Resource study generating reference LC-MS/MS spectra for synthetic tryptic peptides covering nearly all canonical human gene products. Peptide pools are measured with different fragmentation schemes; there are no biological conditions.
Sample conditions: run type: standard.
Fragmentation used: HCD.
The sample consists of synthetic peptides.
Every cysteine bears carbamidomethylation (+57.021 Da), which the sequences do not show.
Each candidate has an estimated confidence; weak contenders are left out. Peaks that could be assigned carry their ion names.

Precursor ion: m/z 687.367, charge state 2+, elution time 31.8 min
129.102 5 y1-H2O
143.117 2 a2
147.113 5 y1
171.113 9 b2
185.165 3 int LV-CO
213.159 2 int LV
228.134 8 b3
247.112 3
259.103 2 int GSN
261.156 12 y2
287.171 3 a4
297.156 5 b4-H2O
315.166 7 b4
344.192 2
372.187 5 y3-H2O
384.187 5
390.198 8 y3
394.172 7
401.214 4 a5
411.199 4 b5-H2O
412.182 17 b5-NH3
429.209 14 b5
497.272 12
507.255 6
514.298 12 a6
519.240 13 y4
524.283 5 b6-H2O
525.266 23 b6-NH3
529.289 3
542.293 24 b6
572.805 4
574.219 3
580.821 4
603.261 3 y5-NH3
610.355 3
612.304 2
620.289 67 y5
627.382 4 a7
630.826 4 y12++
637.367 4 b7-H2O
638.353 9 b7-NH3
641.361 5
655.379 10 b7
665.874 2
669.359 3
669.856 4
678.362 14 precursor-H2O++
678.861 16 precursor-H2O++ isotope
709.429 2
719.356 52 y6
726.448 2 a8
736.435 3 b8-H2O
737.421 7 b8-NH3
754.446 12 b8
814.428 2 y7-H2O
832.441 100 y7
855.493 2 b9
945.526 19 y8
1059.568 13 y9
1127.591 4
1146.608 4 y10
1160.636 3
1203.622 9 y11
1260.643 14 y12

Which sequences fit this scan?
LGGSNILVTEENK [near certain]

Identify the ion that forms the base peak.
mz=832.441; ion=y7; description=the last 7 residues (LVTEENK), charge 1+

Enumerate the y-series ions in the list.
y1, y2, y3, y4, y5, y6, y7, y8, y9, y10, y11 and y12.

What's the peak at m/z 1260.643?
The peak at m/z 1260.643 is y12: the last 12 residues (GGSNILVTEENK), charge 1+.

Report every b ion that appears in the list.
b2, b3, b4, b5, b6, b7, b8 and b9.